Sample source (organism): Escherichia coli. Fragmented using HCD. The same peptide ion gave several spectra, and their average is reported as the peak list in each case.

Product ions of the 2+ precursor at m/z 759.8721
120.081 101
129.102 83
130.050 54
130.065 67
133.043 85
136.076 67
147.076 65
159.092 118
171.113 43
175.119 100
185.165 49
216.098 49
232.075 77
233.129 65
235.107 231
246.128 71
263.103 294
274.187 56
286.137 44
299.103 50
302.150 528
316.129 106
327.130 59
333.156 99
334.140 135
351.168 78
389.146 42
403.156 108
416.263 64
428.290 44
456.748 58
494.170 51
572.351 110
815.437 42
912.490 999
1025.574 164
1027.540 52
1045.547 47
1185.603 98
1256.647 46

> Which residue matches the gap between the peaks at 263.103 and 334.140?
Gap 71.037: alanine (A), residue mass 71.037.

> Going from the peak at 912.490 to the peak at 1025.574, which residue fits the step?
Peak-to-peak difference 113.084; matches leucine or isoleucine (L/I), residue mass 113.084.

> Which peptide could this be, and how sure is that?
1. DFAC[Carbamidomethyl]LPNEGVGLAR - secure, 99%

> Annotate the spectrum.
912.490 -> y9; 263.103 -> b2; 235.107 -> a2; 1025.574 -> y10; 334.140 -> b3; 572.351 -> y6; 316.129 -> b3-H2O; 120.081 -> Imm-F; 175.119 -> y1; 1185.603 -> y11; 133.043 -> Imm-C(cam); 232.075 -> internal AC[Carbamidomethyl]; 416.263 -> y4; 456.748 -> y9^2; 494.170 -> b4; 1256.647 -> y12; 286.137 -> internal EGV; 171.113 -> internal GL; 815.437 -> y8

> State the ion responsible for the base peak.
The annotation at m/z 912.490 is y9, which stands for the last 9 residues (PNEGVGLAR), charge 1+.

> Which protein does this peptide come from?
Phosphoenolpyruvate synthase (ppsA, P23538), residues 498 to 511.